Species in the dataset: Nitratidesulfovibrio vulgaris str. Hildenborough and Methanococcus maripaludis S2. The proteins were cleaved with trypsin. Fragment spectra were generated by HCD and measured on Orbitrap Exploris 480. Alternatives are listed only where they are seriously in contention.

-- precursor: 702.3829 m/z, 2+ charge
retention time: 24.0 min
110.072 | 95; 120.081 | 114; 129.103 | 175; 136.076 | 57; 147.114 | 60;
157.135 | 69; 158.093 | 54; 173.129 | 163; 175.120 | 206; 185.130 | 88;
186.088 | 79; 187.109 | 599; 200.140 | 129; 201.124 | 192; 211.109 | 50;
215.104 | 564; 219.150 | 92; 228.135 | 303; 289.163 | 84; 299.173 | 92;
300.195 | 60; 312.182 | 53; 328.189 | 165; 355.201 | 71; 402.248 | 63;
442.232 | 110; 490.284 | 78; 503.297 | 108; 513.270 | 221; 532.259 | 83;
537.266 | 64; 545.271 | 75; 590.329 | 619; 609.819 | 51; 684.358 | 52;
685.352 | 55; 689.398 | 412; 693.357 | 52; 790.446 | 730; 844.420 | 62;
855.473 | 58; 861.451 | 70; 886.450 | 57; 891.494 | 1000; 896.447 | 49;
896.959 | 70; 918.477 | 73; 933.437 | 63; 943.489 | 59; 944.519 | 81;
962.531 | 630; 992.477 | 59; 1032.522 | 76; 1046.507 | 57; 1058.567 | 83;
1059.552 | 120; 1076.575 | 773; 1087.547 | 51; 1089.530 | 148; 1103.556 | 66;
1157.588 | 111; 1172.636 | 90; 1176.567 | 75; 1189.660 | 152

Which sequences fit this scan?
1) DVLNATTVSTINR (confidence 99%)

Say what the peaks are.
y1-17 (158.093), int. TV-28 (173.129), y1 (175.120), int. NA (186.088), a2 (187.109), int. LN-28 (200.140), int. TV (201.124), b2 (215.104), int. LN (228.135), y2 (289.163), int. LNA (299.173), a3 (300.195), b3 (328.189), y3 (402.248), b4 (442.232), y4 (503.297), b5 (513.270), y5 (590.329), y6 (689.398), y7 (790.446), y8 (891.494), y9-18 (944.519), y9 (962.531), y10-18 (1058.567), y10-17 (1059.552), y10 (1076.575), y11-17 (1172.636), y11 (1189.660)

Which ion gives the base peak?
For m/z 891.494, the assignment is y8: the last 8 residues (TTVSTINR), charge 1+.

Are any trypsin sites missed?
None.